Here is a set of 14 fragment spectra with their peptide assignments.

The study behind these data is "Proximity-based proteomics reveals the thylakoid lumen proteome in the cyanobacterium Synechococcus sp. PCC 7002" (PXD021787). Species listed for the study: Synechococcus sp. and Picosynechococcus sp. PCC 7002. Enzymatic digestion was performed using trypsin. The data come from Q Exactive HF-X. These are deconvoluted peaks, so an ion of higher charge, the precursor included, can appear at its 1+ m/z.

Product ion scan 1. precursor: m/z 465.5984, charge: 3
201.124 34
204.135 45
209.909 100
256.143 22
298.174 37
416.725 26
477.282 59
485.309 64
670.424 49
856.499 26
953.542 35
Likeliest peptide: SGPVTPWGKPALGK
Reliability: 0.90
Chemical formula: C65H103N17O17
Intensity explained: 70%
Bond coverage: 5 of 13
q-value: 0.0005
From protein: Large ribosomal subunit protein uL2 (rplB, B1XJT6)
Ions assigned: 485.309 is y5, 477.282 is y9²⁺, 670.424 is y7, 204.135 is y2, 298.174 is int(PVT), 953.542 is y9, 201.124 is int(VT), 856.499 is y8

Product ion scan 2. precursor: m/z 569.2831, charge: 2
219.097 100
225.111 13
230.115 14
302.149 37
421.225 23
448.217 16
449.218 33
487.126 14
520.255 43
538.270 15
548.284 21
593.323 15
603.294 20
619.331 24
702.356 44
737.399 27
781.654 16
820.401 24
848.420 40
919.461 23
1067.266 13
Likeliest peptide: VPGFFATQAAE
Reliability: 0.90
Chemical formula: C53H76N12O16
Intensity explained: 62%
Bond coverage: 3 of 10
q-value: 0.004
From protein: UPF0367 protein SYNPCC7002_A0153 (SYNPCC7002_A0153, B1XM20)
Ions assigned: 219.097 is y2, 702.356 is b7-H2O, 520.255 is int(PGFFA), 848.420 is b8, 302.149 is int(PGF), 449.218 is int(PGFF), 919.461 is b9, 548.284 is b5, 448.217 is int(FATQ)

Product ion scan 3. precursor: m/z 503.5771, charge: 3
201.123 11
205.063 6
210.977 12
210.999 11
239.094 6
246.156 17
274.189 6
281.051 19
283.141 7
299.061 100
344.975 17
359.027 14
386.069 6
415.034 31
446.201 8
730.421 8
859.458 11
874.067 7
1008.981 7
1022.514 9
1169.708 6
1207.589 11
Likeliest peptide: GM(+15.99)PGGAYENLEAKR
Reliability: 0.90
Chemical formula: C63H101N19O22S
Intensity explained: 14%
Bond coverage: 5 of 13
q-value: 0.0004
From protein: NAD(P)H-quinone oxidoreductase subunit H (ndhH, Q8KX37)
Ions assigned: 859.458 is y7, 1207.589 is y11, 1022.514 is y8, 730.421 is y6, 205.063 is b2

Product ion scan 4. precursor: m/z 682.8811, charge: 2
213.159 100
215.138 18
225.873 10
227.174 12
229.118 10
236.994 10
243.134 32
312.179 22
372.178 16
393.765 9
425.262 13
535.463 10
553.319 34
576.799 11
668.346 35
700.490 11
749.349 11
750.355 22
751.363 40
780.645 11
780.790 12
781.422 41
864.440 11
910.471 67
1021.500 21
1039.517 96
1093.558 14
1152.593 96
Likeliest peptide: VLLEEIDQLHR
Reliability: 0.99
Chemical formula: C60H101N17O19
Intensity explained: 78%
Bond coverage: 8 of 10
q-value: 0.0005
From protein: Adenylosuccinate synthetase (purA, B1XIL5)
Ions assigned: 213.159 is b2, 1039.517 is y8, 1152.593 is y9, 910.471 is y7, 781.422 is y6, 668.346 is y5, 553.319 is y4, 243.134 is int(LE), 312.179 is y2, 1021.500 is y8-H2O, 215.138 is int(LE-CO), 372.178 is int(LEE), 425.262 is y3, 227.174 is int(LL), 576.799 is y9²⁺, 229.118 is int(ID)

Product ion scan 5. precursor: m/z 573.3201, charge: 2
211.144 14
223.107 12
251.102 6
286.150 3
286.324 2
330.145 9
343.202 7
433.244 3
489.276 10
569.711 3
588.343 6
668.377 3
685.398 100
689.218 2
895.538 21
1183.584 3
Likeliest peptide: YSPIPVSVQR
Reliability: 0.90
Chemical formula: C52H84N14O15
Intensity explained: 94%
Bond coverage: 4 of 9
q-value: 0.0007
From protein: UPF0367 protein SYNPCC7002_A0153 (SYNPCC7002_A0153, B1XM20)
Ions assigned: 685.398 is y6, 895.538 is y8, 211.144 is int(PI), 223.107 is a2, 489.276 is y4, 330.145 is b3-H2O, 343.202 is y6²⁺, 251.102 is b2, 588.343 is y5, 286.150 is y2-NH3, 668.377 is y6-NH3

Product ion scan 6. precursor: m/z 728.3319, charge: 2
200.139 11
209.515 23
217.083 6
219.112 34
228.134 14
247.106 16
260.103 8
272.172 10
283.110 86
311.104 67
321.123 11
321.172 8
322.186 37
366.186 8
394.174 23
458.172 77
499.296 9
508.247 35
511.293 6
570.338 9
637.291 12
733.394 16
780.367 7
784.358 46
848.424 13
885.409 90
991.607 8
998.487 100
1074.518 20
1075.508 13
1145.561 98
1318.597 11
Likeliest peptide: M(+15.99)YFLTFEGEFR
Reliability: 0.99
Chemical formula: C69H94N14O19S
Intensity explained: 74%
Bond coverage: 7 of 10
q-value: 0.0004
From protein: NAD(P)H-quinone oxidoreductase chain 5 (ndhF, P31971)
Ions assigned: 998.487 is y8, 1145.561 is y9, 885.409 is y7, 283.110 is a2, 458.172 is b3, 311.104 is b2, 784.358 is y6, 322.186 is y2, 508.247 is y4, 394.174 is b3-CH4SO, 247.106 is b2-CH4SO, 637.291 is y5

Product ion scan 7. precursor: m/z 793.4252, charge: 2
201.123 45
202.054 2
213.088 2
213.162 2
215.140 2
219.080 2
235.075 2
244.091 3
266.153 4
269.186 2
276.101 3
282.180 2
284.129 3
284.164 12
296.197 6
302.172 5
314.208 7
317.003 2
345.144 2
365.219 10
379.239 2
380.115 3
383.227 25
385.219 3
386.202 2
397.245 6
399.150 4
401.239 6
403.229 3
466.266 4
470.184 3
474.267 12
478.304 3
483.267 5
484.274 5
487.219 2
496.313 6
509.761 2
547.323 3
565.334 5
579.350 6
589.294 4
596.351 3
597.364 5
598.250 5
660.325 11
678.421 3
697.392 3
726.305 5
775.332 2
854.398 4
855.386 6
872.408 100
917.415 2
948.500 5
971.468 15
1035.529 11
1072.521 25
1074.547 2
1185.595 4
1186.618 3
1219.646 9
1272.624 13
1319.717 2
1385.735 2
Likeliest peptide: TVISLTVPDADAQQK
Reliability: 0.99
Chemical formula: C68H116N18O25
Intensity explained: 68%
Bond coverage: 10 of 14
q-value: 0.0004
From protein: Proline--tRNA ligase (proS, B1XP53)
Ions assigned: 872.408 is y8, 201.123 is b2, 383.227 is b4-H2O, 1072.521 is y10, 971.468 is y9, 1272.624 is y12, 474.267 is y4, 660.325 is y6, 314.208 is b3, 296.197 is b3-H2O, 496.313 is b5-H2O, 401.239 is b4, 855.386 is y8-NH3, 302.172 is int(SLT), 597.364 is b6-H2O, 1185.595 is y11, 854.398 is y8-H2O, 399.150 is int(PDAD), 589.294 is y5, 403.229 is y3, 385.219 is y3-H2O, 470.184 is int(PDADA), 386.202 is y3-NH3, 1385.735 is y13, 213.088 is int(PD), 215.140 is int(LT)

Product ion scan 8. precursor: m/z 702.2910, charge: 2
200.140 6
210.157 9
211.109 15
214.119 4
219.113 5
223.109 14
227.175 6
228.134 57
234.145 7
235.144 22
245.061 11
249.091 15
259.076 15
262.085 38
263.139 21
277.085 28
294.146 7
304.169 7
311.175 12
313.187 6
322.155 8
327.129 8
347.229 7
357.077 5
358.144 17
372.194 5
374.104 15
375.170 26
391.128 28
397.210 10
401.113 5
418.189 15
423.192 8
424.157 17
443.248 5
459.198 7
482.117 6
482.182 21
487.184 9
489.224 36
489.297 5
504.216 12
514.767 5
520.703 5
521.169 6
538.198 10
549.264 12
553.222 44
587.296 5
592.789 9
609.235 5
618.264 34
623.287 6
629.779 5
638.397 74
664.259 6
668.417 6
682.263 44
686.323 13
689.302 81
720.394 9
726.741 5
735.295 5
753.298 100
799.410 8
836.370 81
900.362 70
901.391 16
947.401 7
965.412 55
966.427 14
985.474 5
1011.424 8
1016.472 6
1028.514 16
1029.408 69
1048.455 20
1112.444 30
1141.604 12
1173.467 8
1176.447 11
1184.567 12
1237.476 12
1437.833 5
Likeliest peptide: INM(+15.99)EFAEAC(+57.02)M(+15.99)R
Reliability: 0.99
Chemical formula: C56H90N16O20S3
Intensity explained: 58%
Bond coverage: 8 of 10
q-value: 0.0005
From protein: CO2 hydration protein (L3556_11740, A0ABT6F194)
Ions assigned: 753.298 is y6, 689.302 is y6-CH4SO, 836.370 is y7-CH4SO, 900.362 is y7, 1029.408 is y8, 228.134 is b2, 965.412 is y8-CH4SO, 553.222 is y4, 682.263 is y5, 489.224 is y4-CH4SO, 618.264 is y5-CH4SO, 1112.444 is y9-CH4SO, 391.128 is int(NM(+15.99)E), 375.170 is b3, 482.182 is y3, 358.144 is b3-NH3, 418.189 is y3-CH4SO, 211.109 is b2-NH3, 504.216 is b4, 1176.447 is y9, 538.198 is int(NM(+15.99)EF), 487.184 is b4-NH3, 322.155 is y2, 200.140 is a2, 664.259 is y5-H2O, 735.295 is y6-H2O

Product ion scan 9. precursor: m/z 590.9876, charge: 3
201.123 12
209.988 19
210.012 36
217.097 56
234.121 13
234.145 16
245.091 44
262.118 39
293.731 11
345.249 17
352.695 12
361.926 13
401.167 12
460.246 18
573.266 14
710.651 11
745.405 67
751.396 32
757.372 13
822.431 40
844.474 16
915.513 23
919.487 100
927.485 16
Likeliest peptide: VGKVEDEVAVGDEVVVK
Reliability: 0.90
Chemical formula: C77H131N19O28
Intensity explained: 25%
Bond coverage: 5 of 16
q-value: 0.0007
From protein: Polyribonucleotide nucleotidyltransferase (pnp, B1XJU0)
Ions assigned: 745.405 is y7, 915.513 is y9, 345.249 is y3, 927.485 is b9, 844.474 is y8, 757.372 is b7, 401.167 is int(VGDE)

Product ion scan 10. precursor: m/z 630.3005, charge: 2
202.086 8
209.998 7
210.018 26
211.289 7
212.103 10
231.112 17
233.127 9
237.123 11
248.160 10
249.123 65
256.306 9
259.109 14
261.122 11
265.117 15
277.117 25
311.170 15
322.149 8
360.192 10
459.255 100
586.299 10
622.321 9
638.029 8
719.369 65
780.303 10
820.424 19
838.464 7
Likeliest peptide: EFYTPYPNTK
Reliability: 0.99
Chemical formula: C60H82N12O18
Intensity explained: 74%
Bond coverage: 6 of 9
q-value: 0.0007
Ions assigned: 459.255 is y4, 719.369 is y6, 249.123 is a2, 277.117 is b2, 820.424 is y7, 265.117 is int(YT), 259.109 is b2-H2O, 261.122 is int(PY), 237.123 is int(YT-CO), 248.160 is y2, 212.103 is int(PN), 360.192 is y6²⁺, 233.127 is int(PY-CO), 622.321 is y5

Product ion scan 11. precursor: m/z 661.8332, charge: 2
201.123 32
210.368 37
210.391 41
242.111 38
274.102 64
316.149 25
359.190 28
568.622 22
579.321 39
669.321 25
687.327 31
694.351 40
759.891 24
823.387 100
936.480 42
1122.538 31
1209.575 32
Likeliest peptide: ISDAIEDGSFLR
Reliability: 0.99
Chemical formula: C57H91N15O21
Intensity explained: 62%
Bond coverage: 7 of 11
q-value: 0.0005
From protein: 2,3-bisphosphoglycerate-independent phosphoglycerate mutase (gpmI, B1XJ47)
Ions assigned: 823.387 is y7, 274.102 is int(SDA), 936.480 is y8, 694.351 is y6, 579.321 is y5, 1209.575 is y11, 201.123 is b2, 1122.538 is y10, 316.149 is b3

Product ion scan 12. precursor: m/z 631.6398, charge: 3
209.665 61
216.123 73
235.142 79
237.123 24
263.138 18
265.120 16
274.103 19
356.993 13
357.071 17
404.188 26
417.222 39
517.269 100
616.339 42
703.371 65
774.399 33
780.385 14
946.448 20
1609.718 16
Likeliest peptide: YVTYATFTGDASVLNDR
Reliability: 0.90
Chemical formula: C84H125N21O29
Intensity explained: 66%
Bond coverage: 7 of 16
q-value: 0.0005
From protein: C-phycocyanin subunit beta (cpcB, P03944)
Ions assigned: 517.269 is y4, 235.142 is a2, 703.371 is y6, 616.339 is y5, 774.399 is y7, 404.188 is y3, 237.123 is int(TY-CO), 946.448 is y9, 274.103 is int(TGD), 263.138 is b2, 265.120 is int(TY)

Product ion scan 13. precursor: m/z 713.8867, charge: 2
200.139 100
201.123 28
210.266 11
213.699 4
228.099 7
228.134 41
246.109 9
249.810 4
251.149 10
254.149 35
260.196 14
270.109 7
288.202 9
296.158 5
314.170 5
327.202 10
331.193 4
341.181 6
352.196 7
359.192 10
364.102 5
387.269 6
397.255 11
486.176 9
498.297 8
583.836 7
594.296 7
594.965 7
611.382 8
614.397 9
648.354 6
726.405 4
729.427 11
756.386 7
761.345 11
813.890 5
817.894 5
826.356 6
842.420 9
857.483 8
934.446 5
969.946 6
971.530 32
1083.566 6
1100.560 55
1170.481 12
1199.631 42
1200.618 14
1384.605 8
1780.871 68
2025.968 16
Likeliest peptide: NIVENQDNLVIR
Reliability: 0.99
Chemical formula: C60H103N19O21
Intensity explained: 44%
Bond coverage: 8 of 11
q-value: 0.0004
From protein: tRNA uridine 5-carboxymethylaminomethyl modification enzyme MnmG (mnmG, B1XJY4)
Ions assigned: 200.139 is a2, 1100.560 is y9, 1199.631 is y10, 228.134 is b2, 971.530 is y8, 729.427 is y6, 327.202 is b3, 614.397 is y5, 288.202 is y2, 857.483 is y7, 648.354 is y11-NH3²⁺, 387.269 is y3

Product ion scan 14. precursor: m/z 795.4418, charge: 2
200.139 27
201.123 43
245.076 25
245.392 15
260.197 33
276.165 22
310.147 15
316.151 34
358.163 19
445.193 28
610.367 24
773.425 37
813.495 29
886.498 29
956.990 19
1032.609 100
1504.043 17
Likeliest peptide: SLDELPKEALAYLK
Reliability: 0.90
Chemical formula: C73H120N16O23
Intensity explained: 55%
Bond coverage: 5 of 13
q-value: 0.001
From protein: Adenylosuccinate synthetase (purA, B1XIL5)
Ions assigned: 1032.609 is y9, 201.123 is b2, 316.151 is b3, 260.197 is y2, 445.193 is b4, 245.076 is int(DE), 358.163 is int(LDE)